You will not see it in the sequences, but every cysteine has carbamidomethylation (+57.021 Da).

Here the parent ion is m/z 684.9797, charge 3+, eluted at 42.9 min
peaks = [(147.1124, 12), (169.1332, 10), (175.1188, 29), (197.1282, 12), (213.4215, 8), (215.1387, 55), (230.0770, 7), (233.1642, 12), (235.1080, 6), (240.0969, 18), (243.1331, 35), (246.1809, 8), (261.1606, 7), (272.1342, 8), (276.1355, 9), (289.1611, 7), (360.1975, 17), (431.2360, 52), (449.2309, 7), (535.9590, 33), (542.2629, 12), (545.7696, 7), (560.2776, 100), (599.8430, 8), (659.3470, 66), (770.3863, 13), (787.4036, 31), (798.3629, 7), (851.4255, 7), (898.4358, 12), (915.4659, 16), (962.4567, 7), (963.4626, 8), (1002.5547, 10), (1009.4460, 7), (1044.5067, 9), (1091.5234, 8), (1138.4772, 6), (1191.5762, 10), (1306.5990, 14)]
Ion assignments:
y1	175.1188
a2	215.1387
internal-ND	230.0770
b2	243.1331
y2-NH3	272.1342
internal-M(+15.99)K	276.1355
y2	289.1611
y3	360.1975
y4	431.2360
y8-H2O++	449.2309
y5-H2O	542.2629
y5	560.2776
y6	659.3470
y7-NH3	770.3863
y7	787.4036
b7-CH4SO	798.3629
y8-NH3	898.4358
y8	915.4659
y9	1044.5067
b9	1138.4772
y10	1191.5762
y11	1306.5990
Candidate: LENDM(+15.99)KDFEQQVEAANR
Match confidence: near certain
PTMs: oxidation on M5
Molecular formula: C84H133N25O33S
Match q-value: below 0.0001
Protein: Myosin motor domain-containing protein (DPMN_026642, A0A9D4RDQ0)
Measured neutral mass: 2051.917 Da
Stretches of unproven order: L1-E2, N3-K6

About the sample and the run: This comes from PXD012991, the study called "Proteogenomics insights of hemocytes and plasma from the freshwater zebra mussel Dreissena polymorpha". Species sampled: Dreissena polymorpha. The proteins were cleaved with trypsin. Measured on Q Exactive.